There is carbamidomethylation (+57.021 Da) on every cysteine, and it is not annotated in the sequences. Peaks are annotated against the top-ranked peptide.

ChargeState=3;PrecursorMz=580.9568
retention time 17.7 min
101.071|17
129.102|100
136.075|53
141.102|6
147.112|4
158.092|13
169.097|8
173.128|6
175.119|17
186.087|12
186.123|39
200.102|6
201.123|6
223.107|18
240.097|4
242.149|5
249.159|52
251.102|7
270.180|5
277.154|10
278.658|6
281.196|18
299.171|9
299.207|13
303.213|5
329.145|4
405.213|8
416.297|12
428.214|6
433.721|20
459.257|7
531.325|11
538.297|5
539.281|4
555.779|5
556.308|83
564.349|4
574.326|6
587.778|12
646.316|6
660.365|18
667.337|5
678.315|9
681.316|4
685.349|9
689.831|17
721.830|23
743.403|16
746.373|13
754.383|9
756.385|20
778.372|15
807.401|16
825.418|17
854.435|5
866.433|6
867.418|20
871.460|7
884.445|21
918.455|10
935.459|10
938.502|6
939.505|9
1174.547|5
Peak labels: 101.071 -> imm Q, 136.075 -> imm Y, 141.102 -> b3-H2O++, 158.092 -> y1-NH3, 169.097 -> b2-NH3, 175.119 -> y1, 186.123 -> b2, 281.196 -> b3-H2O, 299.207 -> b3, 303.213 -> y2, 416.297 -> y3, 531.325 -> y4, 587.778 -> y9-H2O++, 646.316 -> y10-CH4SO++, 660.365 -> y5, 678.315 -> y10++, 689.831 -> y11-CH4SO++, 721.830 -> y11++, 743.403 -> y6-CH4SO, 746.373 -> y12-CH4SO++, 778.372 -> y12++, 807.401 -> y6, 871.460 -> y7-CH4SO, 935.459 -> y7, 1174.547 -> y9-H2O
Best candidate: GKLSYT[Formyl]QQM[Oxidation]EDLKR
P(correct): 0.80
Lower-ranked matches: GKLS[Formyl]YTQQM[Oxidation]EDLKR, 0.10
Neutral mass: 1739.849 Da

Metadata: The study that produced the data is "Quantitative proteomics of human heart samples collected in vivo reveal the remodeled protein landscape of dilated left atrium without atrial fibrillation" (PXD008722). The material is from Homo sapiens. Sample details: material: right atrium biopsy; clinical group: mitral valve regurgitation; fraction: 12. The digesting enzyme was trypsin. Instrument and fragmentation method: Q Exactive, HCD.